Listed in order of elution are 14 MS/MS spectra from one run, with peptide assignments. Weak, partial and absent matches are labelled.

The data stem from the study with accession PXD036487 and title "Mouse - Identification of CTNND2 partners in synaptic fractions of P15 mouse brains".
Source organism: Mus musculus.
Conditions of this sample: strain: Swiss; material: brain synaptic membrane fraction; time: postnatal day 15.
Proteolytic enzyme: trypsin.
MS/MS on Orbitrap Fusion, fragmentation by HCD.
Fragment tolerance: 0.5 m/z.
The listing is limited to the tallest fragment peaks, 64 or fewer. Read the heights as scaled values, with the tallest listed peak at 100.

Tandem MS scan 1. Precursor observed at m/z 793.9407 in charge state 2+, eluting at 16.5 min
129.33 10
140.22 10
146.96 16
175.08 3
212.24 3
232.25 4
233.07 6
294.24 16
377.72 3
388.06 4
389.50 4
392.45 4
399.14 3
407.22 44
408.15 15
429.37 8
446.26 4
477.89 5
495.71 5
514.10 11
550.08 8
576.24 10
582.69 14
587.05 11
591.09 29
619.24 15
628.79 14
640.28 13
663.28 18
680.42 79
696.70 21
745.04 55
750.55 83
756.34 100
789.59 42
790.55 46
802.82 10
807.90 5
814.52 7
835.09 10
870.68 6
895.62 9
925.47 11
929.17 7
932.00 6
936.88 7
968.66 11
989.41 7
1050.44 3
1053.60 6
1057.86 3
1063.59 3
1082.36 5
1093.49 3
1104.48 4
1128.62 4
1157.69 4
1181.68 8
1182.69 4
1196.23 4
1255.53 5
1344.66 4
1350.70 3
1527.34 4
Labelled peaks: -
Best hit: unidentified

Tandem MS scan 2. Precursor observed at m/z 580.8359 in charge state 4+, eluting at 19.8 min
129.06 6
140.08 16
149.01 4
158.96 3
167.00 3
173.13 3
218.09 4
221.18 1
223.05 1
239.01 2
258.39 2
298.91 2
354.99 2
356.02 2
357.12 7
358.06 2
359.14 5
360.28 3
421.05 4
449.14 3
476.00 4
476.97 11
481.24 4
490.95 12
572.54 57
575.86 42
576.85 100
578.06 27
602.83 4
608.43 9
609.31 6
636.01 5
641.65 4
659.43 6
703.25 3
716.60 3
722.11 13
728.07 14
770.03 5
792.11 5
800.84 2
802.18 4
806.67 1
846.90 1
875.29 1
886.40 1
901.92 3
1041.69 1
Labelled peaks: -
Best hit: unknown

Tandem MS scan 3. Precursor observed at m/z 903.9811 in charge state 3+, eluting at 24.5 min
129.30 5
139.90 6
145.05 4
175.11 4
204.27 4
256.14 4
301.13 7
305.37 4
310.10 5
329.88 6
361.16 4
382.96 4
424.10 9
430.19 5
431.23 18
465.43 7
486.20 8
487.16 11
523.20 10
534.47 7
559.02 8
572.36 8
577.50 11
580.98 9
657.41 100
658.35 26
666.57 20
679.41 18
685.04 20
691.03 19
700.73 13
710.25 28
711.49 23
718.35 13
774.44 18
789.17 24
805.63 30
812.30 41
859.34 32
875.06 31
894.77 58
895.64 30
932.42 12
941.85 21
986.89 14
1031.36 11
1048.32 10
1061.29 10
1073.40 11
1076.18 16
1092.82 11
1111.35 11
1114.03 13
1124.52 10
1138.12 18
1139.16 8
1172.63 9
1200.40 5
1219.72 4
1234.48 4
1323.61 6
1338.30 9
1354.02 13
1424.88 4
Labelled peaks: -
Best hit: no peptide assigned

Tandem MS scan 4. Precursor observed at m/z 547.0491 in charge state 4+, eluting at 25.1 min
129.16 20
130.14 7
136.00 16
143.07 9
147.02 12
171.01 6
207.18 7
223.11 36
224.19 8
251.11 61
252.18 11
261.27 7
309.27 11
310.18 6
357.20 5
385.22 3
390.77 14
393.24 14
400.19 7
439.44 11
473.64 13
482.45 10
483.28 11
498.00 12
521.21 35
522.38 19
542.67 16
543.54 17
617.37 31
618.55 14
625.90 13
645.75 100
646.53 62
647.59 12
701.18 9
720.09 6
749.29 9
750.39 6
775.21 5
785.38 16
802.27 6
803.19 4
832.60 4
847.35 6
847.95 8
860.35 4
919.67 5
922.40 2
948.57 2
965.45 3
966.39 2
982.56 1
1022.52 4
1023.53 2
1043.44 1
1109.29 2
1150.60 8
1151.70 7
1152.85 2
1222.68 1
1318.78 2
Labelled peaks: 147.02 [y1], 617.37 [y7], 309.27 [y7^2], 785.38 [y9], 393.24 [y9^2], 847.95 [y17^2], 919.67 [y19^2], 645.75 [y20^3], 251.11 [b2], 473.64 [b9^2], 701.18 [b13^2], 749.29 [b14^2], 129.16 [y1-18], 223.11 [a2], 542.67 [precursor-18^4], 618.55 [y7 iso1]
Best hit: HLPGSPSIRTPEKPAPGSATGK (confidence 90%)
Modifications: none
Protein match: Ankyrin-2 (Ank2, Q8C8R3)
Stretches of unproven order: H1-L2, G4-S5, P6-R9, T10-K13, P16-G21

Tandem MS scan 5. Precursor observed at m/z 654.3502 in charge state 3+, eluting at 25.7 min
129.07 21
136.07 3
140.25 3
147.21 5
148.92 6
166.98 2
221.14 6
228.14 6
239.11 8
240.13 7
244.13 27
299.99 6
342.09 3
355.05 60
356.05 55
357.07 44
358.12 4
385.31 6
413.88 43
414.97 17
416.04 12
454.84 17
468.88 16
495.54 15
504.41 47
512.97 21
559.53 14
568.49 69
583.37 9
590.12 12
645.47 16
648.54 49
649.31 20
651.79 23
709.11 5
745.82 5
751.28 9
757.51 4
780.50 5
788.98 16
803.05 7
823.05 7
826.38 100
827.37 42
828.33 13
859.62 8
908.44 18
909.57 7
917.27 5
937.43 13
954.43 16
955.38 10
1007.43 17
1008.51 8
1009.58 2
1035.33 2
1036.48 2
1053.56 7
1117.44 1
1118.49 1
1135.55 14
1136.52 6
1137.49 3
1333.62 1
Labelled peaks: 147.21 [y1], 244.13 [y2], 826.38 [y8], 413.88 [y8^2], 954.43 [y9], 1053.56 [y10], 788.98 [y15^2], 385.31 [b3], 355.05 [b6^2], 908.44 [b8], 1007.43 [b9], 504.41 [b9^2], 1135.55 [b10], 568.49 [b10^2], 803.05 [b15^2], 859.62 [b16^2], 937.43 [y9-17], 468.88 [y9-18^2], 1036.48 [y10-17], 239.11 [b2-18], 1118.49 [b10-17], 559.53 [b10-18^2], 129.07 [y1-18 or b2^2], 454.84 [b8^2 or b12^3], 495.54 [b9-18^2 or b9-17^2], 648.54 [precursor-18^3], 827.37 [y8 iso1], 909.57 [b8 iso1], 955.38 [y9 iso1], 1008.51 [b9 iso1], 1136.52 [b10 iso1]
Best hit: KQKPPEAEVQPEDGALPK (confidence 99%)
Modifications: none
Protein match: A-kinase anchor protein 5 (Akap5, D3YVF0)
Stretches of unproven order: K1-K3, P4-E6, A7-E8, P11-A15

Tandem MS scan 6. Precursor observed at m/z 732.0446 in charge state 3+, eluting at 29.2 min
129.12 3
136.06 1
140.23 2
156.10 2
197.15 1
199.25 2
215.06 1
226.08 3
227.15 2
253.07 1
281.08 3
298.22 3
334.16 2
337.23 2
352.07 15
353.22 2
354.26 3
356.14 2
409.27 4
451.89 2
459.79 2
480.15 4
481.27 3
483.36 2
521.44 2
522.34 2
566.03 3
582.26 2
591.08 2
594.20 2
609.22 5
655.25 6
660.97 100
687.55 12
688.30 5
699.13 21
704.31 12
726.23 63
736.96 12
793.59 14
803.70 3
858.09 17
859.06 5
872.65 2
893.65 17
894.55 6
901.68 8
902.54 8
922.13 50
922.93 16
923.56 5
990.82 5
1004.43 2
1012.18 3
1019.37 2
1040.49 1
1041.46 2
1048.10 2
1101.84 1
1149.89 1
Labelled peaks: 522.34 [y10^2], 566.03 [y11^2], 736.96 [y14^2], 793.59 [y15^2], 858.09 [y16^2], 893.65 [y17^2], 922.13 [y18^2], 660.97 [y19^3], 699.13 [y20^3], 215.06 [b2], 352.07 [b3], 409.27 [b4], 480.15 [b5], 609.22 [b6], 334.16 [b3-18], 704.31 [b7-18], 726.23 [precursor-18^3], 353.22 [b3 iso1]
Best hit: VDHGAEIITQSPSRSSVASPR (confidence 99%)
Modifications: none
Protein match: Microtubule-associated protein 2 (Map2, P20357)
Stretches of unproven order: I8-Q10, P12-R21

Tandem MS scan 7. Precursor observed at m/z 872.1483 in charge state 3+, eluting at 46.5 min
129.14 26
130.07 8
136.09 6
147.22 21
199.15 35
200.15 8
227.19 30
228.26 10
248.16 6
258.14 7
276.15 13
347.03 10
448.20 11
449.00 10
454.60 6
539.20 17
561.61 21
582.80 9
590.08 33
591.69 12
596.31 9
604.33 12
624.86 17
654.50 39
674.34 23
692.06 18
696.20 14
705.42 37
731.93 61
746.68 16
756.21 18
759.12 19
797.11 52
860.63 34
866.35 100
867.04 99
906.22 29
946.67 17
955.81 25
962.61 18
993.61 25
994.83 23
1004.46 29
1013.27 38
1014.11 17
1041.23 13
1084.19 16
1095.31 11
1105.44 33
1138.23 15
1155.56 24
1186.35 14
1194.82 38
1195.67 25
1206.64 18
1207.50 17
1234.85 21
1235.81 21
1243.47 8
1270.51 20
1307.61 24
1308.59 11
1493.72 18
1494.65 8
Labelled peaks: -
Best hit: unidentified

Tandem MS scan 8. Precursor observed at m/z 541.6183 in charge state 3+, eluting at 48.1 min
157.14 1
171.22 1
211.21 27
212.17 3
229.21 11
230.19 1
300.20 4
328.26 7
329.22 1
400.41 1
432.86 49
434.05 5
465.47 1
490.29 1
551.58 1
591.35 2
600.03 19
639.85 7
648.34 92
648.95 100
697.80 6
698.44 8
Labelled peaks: 600.03 [y10^2], 648.34 [y11^2], 432.86 [y11^3], 697.80 [y12^2], 229.21 [b2], 328.26 [b3], 211.21 [b2-18], 300.20 [a3]
Best hit: [Acetyl]-SVVPPNRSQTGWPR (confidence 90%)
Modifications: acetylation on the N-terminus
Protein match: Cleavage and polyadenylation specificity factor subunit 5 (Nudt21, Q9CQF3)
Stretches of unproven order: S1-V2, P5-R14

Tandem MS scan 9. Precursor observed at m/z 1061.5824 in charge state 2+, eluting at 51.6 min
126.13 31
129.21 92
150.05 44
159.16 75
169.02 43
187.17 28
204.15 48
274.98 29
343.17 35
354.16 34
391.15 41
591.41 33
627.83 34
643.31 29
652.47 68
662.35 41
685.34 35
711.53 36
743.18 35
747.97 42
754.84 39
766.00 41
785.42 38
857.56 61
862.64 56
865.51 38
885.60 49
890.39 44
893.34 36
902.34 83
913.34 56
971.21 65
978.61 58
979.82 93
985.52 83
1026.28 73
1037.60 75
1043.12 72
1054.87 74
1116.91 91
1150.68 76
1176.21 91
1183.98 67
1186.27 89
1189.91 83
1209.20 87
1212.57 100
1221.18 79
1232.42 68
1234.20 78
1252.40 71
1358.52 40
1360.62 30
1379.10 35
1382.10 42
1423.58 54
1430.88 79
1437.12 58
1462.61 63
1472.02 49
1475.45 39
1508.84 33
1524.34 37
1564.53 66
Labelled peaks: -
Best hit: no peptide assigned

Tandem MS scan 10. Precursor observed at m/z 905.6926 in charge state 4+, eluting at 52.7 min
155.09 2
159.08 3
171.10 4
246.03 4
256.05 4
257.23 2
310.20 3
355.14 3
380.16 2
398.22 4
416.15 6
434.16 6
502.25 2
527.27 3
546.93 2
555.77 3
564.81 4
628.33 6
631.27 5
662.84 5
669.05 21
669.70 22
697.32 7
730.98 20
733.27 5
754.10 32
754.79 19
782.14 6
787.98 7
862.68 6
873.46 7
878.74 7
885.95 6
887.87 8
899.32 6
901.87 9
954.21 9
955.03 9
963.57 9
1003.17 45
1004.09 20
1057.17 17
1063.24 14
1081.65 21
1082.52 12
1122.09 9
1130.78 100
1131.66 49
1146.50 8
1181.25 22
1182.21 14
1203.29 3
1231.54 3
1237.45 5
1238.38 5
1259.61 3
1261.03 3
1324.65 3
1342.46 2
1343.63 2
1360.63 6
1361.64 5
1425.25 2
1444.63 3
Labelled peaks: 310.20 [y5^2], 954.21 [y18^2], 1003.17 [y19^2], 669.05 [y19^3], 1130.78 [y22^2], 754.10 [y22^3], 1181.25 [y23^2], 963.57 [y29^3], 1063.24 [y32^3], 246.03 [b3], 434.16 [b5], 733.27 [b8], 1146.50 [b13], 1259.61 [b14], 1360.63 [b15], 416.15 [b5-18], 1361.64 [b15 iso1]
Best hit: SGTSTPTTPGSTAITPGTPPSYSSRTPGTPGTPSYPR (confidence 90%)
Modifications: none
Protein match: Microtubule-associated protein 2 (Map2, P20357)
Stretches of unproven order: S1-T3, S4-T5, P6-T8, P9-A13, P16-T18, P20-T32, P33-R37

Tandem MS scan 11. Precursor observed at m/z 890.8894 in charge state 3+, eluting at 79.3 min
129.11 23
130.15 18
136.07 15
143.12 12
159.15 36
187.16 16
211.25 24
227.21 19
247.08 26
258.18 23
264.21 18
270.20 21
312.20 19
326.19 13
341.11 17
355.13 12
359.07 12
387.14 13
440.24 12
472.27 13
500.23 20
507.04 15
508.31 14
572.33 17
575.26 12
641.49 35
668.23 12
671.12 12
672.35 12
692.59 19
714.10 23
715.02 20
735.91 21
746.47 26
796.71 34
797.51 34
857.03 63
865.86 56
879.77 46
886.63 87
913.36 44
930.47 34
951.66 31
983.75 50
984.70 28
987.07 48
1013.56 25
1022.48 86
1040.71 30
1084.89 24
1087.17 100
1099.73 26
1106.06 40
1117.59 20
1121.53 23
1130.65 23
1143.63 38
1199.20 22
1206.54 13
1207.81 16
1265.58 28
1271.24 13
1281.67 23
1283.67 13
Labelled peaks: -
Best hit: unassigned

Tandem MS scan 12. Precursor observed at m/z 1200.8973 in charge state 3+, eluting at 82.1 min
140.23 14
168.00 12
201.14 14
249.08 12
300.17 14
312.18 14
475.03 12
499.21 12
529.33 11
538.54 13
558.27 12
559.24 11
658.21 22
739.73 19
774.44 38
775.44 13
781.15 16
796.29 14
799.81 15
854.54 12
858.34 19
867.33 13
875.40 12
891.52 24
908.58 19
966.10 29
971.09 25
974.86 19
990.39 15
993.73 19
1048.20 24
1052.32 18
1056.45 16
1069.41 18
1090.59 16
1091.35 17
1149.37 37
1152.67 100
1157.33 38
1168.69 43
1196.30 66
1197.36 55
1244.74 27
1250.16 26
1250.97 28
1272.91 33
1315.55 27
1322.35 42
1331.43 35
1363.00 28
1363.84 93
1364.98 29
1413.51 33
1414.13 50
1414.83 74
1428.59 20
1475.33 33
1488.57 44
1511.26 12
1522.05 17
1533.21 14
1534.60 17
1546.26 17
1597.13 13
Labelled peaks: -
Best hit: none found

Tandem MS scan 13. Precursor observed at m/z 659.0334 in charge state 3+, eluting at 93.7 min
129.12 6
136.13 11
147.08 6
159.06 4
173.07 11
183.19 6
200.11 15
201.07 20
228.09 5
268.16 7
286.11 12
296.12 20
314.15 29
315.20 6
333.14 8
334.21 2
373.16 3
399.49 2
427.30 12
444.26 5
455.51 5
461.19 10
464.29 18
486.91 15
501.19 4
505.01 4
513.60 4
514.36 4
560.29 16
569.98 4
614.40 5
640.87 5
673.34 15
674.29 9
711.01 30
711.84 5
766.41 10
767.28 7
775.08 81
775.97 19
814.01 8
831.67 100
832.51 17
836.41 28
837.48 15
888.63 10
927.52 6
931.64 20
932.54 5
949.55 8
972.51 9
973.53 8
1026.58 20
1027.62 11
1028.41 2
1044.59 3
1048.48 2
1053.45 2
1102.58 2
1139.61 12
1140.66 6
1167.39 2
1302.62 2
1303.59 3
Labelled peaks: 147.08 [y1], 333.14 [y3], 461.19 [y4], 560.29 [y5], 673.34 [y6], 836.41 [y7], 949.55 [y8], 1048.48 [y9], 711.01 [y12^2], 775.08 [y13^2], 831.67 [y14^2], 931.64 [y16^2], 201.07 [b2], 314.15 [b3], 427.30 [b4], 927.52 [b8], 464.29 [b8^2], 1026.58 [b9], 1139.61 [b10], 1302.62 [b11], 129.12 [y1-18], 444.26 [y4-17], 296.12 [b3-18], 173.07 [a2], 286.11 [a3], 614.40 [a6], 766.41 [y13-17^2 or y13-18^2], 136.13 [immonium Y], 837.48 [y7 iso1], 1027.62 [b9 iso1], 1140.66 [b10 iso1]
Best hit: [Acetyl]-ASLLQSERVLYLVQGEK (confidence 99%)
Modifications: acetylation on the N-terminus
Protein match: Dynactin subunit 4 (Dctn4, Q8CBY8)
Stretches of unproven order: S6-R8, G15-E16

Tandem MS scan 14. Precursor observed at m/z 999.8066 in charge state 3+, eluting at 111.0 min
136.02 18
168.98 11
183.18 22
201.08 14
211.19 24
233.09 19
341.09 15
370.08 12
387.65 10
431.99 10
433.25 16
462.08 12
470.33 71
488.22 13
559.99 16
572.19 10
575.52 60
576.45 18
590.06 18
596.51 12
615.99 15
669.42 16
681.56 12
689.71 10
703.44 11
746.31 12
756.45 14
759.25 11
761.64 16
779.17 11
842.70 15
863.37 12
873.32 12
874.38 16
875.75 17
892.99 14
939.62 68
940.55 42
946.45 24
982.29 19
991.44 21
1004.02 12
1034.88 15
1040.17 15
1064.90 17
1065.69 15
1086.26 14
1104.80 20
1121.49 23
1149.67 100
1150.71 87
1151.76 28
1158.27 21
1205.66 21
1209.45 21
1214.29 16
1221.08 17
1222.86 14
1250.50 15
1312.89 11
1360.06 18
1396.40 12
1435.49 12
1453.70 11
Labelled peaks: 939.62 [y9], 470.33 [y9^2], 1149.67 [y11], 575.52 [y11^2], 233.09 [b2], 703.44 [b6], 1121.49 [b10], 1250.50 [b11], 572.19 [b5-18], 873.32 [b8-18], 863.37 [a8], 874.38 [y17^2 or b8-17], 940.55 [y9 iso1], 1150.71 [y11 iso1]
Best hit: TMLEDLGMDDEGDDDPVPLPNVNAAILK (confidence 90%)
Modifications: none
Protein match: S-phase kinase-associated protein 1 (Skp1, Q9WTX5)
Stretches of unproven order: T1-M2, L3-L6, G7-D10, G12-V17, P18-L19, P20-K28